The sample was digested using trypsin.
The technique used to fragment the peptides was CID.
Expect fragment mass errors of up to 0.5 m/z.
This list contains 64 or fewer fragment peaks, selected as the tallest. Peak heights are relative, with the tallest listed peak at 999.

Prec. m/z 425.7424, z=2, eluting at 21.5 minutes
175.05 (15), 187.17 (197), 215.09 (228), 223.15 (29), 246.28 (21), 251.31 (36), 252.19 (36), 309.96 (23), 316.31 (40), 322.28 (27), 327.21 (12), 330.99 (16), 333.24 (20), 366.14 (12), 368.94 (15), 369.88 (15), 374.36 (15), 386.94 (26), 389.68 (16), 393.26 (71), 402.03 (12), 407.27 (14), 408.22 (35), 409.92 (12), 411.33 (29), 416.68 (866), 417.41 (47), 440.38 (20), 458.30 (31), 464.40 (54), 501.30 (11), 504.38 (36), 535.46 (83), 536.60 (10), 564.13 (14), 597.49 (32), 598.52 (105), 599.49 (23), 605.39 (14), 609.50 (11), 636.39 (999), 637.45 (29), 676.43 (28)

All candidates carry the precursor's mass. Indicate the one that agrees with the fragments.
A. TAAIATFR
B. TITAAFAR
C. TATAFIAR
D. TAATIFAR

Answer: B

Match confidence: 99%
Identified fragments: 187.17 is a(2) | 215.09 is b(2) | 246.28 is y(2) | 316.31 is b(3) | 393.26 is y(3) | 416.68 is precursor-H2O 2+ | 458.30 is b(5) | 464.40 is y(4) | 535.46 is y(5) | 536.60 is y(5) iso1 | 636.39 is y(6) | 637.45 is y(6) iso1 | 676.43 is b(7)